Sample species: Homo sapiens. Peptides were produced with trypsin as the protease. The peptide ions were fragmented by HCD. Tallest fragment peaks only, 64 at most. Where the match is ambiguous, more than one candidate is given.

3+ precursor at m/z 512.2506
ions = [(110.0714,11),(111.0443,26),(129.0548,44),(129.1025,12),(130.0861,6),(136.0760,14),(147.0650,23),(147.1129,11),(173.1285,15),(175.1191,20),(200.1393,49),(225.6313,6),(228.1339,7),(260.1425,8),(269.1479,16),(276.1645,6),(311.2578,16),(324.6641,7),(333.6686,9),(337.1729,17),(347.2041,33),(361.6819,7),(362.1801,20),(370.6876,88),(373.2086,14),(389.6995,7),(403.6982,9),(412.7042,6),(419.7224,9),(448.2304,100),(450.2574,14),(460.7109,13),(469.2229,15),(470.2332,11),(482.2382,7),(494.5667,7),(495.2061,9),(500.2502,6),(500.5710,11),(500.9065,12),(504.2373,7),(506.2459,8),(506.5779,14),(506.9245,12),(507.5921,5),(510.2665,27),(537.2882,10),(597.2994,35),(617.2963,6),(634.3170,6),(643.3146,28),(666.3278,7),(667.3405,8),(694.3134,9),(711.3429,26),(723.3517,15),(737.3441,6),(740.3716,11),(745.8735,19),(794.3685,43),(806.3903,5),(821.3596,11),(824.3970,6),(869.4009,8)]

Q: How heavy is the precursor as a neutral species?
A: Take the m/z, subtract 1.00728, multiply what remains by 3, and you get 1533.730 Da.

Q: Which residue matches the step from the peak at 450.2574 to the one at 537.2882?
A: The step is 87.0308; serine (S) has residue mass 87.0320 and matches it.

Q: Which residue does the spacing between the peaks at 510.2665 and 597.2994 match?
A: Between the peaks lies a gap of 87.0329, matching serine (S), for which the residue mass is 87.0320.

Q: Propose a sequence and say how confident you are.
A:
* (+43.01)-RHLSEGTNSYATR - 99%

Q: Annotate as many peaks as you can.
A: y5 at 597.2994, y3 at 347.2041, y4 at 510.2665, y6 at 711.3429, y1 at 175.1191, b6²⁺ at 362.1801, b2 at 337.1729, b4²⁺ at 269.1479, b6 at 723.3517, p-NH3³⁺ at 506.5779, Imm-Y at 136.0760, b3 at 450.2574, Imm-H at 110.0714, b4 at 537.2882, y6-NH3 at 694.3134, b7-H2O²⁺ at 403.6982, b5²⁺ at 333.6686, y8 at 869.4009, p-H2O³⁺ at 506.2459, b4-H2O²⁺ at 260.1425, b5 at 666.3278, b9-H2O²⁺ at 504.2373, b5-H2O²⁺ at 324.6641, b7 at 824.3970, b7²⁺ at 412.7042, y2 at 276.1645, b3²⁺ at 225.6313, b7-H2O at 806.3903

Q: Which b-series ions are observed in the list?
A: b2, b3, b4, b5, b6 and b7.

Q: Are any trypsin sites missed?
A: Cleavage was missed after R1, for a total of 1.

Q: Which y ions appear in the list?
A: y1, y2, y3, y4, y5, y6 and y8.

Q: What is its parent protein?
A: MORC family CW-type zinc finger protein 3 (MORC3, Q14149), residues 511 to 523.